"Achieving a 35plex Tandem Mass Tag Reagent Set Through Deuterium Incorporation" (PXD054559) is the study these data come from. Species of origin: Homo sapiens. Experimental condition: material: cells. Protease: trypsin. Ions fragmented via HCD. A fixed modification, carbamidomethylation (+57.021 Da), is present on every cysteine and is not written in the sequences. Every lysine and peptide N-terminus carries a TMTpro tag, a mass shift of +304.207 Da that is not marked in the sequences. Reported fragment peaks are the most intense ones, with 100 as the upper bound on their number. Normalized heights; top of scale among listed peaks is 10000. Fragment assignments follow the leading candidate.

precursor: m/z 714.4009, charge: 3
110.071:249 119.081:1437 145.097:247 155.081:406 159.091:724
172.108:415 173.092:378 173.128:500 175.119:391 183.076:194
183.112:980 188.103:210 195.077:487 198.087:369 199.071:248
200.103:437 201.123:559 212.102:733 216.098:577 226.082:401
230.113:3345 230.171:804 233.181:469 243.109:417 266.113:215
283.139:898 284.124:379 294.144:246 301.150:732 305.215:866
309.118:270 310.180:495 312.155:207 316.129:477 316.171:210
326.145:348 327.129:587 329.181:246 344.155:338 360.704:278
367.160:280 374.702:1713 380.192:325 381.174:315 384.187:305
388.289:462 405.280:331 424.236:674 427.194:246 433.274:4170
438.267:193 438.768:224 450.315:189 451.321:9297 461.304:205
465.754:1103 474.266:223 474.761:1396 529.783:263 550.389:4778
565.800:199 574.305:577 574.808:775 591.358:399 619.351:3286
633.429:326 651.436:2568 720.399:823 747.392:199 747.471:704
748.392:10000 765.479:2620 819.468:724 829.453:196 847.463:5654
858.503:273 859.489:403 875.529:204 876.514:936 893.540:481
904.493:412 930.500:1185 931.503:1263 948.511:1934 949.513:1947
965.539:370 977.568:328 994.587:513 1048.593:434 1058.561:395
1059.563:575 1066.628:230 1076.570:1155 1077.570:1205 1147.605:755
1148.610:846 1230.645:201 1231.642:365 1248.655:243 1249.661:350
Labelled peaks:
748.392  b3+
451.321  y1+
847.463  b4+
550.389  y2+
433.274  b1+
230.113  int TQ
619.351  b2+
765.479  y4+
651.436  y3+
949.513  b5+ 13C
948.511  b5+
931.503  b5-H2O+ 13C
1077.570  b6+ 13C
930.500  b5-H2O+
1076.570  b6+
183.112  int VT-H2O
876.514  y5-NH3+
283.139  int TQA-H2O
305.215  intact tag
1148.610  b7+ 13C
720.399  a3+
1147.605  b7+
212.102  int TQ-H2O
301.150  int TQA
819.468  a4+
159.091  imm W
747.471  y4-H2O+
216.098  int NT
201.123  int VT
994.587  y6+
173.128  int VT-CO
893.540  y5+
316.129  int WE
200.103  int QA
1048.593  y7-NH3+
243.109  int QN
172.108  int QA-CO
155.081  int AT-H2O
591.358  a2+
1058.561  b6-H2O+
173.092  int AT
198.087  int NT-H2O
1249.661  b8+ 13C
326.145  int TQN-H2O
344.155  int TQN
405.280  a1+
977.568  y6-NH3+
633.429  y3-H2O+
145.097  int AT-CO
329.181  int VTQ
1248.655  b8+
188.103  int NT-CO
875.529  y5-H2O+
1230.645  b8-H2O+
829.453  b4-H2O+
438.267  y5-H2O++
Hits:
1. QWEVTQATQNTVK: 99%
Elemental formula: C82[13C]14H155N21[15N]4O29
Calculated monoisotopic mass: 2140.1774 Da
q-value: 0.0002
Protein match: FYVE and coiled-coil domain-containing protein 1 (FYCO1, Q9BQS8)
Location: 301-313